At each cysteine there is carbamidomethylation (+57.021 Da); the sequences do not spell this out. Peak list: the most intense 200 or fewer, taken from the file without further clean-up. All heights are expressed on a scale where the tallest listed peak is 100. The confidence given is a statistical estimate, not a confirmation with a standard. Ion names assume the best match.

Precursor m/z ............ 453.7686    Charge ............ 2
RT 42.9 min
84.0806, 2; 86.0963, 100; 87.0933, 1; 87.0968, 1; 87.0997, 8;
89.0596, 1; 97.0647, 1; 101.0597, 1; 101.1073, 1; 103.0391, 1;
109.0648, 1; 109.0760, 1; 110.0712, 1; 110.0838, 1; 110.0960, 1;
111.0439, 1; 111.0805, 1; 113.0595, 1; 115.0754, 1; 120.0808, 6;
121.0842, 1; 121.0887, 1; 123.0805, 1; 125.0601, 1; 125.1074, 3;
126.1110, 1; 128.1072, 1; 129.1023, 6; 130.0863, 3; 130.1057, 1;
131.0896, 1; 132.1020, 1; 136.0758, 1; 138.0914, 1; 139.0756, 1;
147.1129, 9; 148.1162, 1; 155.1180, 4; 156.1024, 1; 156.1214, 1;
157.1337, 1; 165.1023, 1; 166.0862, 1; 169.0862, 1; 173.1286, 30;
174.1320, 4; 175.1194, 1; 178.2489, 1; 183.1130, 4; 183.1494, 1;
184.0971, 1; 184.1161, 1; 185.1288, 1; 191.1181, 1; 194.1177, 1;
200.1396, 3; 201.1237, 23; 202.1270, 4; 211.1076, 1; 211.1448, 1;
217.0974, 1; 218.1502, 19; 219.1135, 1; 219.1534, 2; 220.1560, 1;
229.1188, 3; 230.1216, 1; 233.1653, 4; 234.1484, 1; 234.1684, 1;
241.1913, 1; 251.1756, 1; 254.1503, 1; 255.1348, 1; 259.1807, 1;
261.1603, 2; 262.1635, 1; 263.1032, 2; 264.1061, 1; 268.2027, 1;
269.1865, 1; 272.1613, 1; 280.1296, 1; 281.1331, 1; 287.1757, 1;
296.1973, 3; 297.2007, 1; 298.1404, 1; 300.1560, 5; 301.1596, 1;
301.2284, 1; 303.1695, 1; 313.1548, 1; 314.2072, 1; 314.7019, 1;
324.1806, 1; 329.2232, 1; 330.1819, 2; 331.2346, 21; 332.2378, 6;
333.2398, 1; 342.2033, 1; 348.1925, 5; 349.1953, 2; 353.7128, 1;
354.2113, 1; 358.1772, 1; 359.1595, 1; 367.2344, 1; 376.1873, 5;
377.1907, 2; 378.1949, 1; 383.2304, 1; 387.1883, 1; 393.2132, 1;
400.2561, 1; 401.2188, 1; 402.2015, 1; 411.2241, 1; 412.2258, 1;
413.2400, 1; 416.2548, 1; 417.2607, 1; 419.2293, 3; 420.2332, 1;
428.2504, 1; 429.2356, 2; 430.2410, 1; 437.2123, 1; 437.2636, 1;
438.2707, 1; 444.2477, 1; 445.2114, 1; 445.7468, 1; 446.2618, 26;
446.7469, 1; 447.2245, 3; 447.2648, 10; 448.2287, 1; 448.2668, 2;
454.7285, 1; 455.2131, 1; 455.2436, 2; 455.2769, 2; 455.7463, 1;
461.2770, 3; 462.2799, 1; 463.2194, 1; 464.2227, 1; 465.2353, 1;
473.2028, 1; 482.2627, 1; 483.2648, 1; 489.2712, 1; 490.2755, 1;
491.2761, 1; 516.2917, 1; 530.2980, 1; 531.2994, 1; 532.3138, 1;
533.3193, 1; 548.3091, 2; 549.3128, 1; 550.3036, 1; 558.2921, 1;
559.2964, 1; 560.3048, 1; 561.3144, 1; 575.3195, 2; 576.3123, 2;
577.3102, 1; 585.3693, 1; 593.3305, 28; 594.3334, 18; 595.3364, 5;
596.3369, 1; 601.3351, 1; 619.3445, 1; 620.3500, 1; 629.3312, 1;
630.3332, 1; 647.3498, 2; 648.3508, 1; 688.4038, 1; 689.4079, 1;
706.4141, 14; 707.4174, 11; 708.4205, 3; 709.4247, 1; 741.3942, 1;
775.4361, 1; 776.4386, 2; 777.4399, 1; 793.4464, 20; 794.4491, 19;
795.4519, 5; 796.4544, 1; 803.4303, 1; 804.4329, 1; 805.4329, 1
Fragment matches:
- 147.1129: y1
- 218.1502: y2
- 331.2346: y3
- 446.2618: y4
- 593.3305: y5
- 706.4141: y6
- 353.7128: y6(2+)
- 793.4464: y7
- 201.1237: b2
- 314.2072: b3
- 461.2770: b4
- 129.1023: y1-18
- 130.0863: y1-17
- 200.1396: y2-18
- 428.2504: y4-18
- 429.2356: y4-17
- 575.3195: y5-18
- 688.4038: y6-18
- 775.4361: y7-18
- 183.1130: b2-18
- 296.1973: b3-18
- 558.2921: b5-18
- 173.1286: a2
- 157.1337: int IA-28
- 185.1288: int IA
- 229.1188: int DI
- 233.1653: int IF-28
- 261.1603: int IF
- 263.1032: int FD
- 300.1560: int DIA
- 330.1819: int SIF-18
- 348.1925: int SIF
- 376.1873: int IFD
- 447.2245: int FDIA
- 463.2194: int SIFD
- 489.2712: int IFDI
- 84.0806: K-17 immonium
- 86.0963: L/I immonium
- 101.1073: K immonium
- 120.0808: F immonium
- 87.0997: L/I immonium isotope
- 121.0842: F immonium isotope
- 130.1057: y1-18 isotope
- 131.0896: y1-17 isotope
- 148.1162: y1 isotope
- 174.1320: a2 isotope
- 184.1161: b2-18 isotope
- 202.1270: b2 isotope
- 219.1534: y2 isotope
- 220.1560: y2 2nd isotope
- 230.1216: int DI isotope
- 234.1684: int IF-28 isotope
- 262.1635: int IF isotope
- 264.1061: int FD isotope
- 297.2007: b3-18 isotope
- 301.1596: int DIA isotope
- 332.2378: y3 isotope
- 333.2398: y3 2nd isotope
- 349.1953: int SIF isotope
- 354.2113: y6(2+) isotope
- 377.1907: int IFD isotope
- 378.1949: int IFD 2nd isotope
- 430.2410: y4-17 isotope
- 447.2648: y4 isotope
- 448.2287: int FDIA isotope
- 448.2668: y4 2nd isotope
- 462.2799: b4 isotope
- 464.2227: int SIFD isotope
- 490.2755: int IFDI isotope
- 559.2964: b5-18 isotope
- 594.3334: y5 isotope
- 595.3364: y5 2nd isotope
- 596.3369: y5 3rd isotope
- 707.4174: y6 isotope
- 708.4205: y6 2nd isotope
- 709.4247: y6 3rd isotope
- 794.4491: y7 isotope
- 795.4519: y7 2nd isotope
- 796.4544: y7 3rd isotope
Call: LSIFDIAK
Probability: 0.50
Close rivals: LSIFDLAK (0.50)
These differ only by I and L, which have the same mass.
Measured neutral mass: 905.523 Da

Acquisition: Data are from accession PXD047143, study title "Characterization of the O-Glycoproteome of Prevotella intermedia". The sample was obtained from Prevotella intermedia ATCC 25611 = DSM 20706. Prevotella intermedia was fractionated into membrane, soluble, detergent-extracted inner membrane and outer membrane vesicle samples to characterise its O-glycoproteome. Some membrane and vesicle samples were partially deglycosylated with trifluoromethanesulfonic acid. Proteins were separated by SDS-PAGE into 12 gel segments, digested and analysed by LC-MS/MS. Sample details: strain: ATCC 25611. Digestion enzyme: trypsin. The instrument was Orbitrap Fusion Lumos.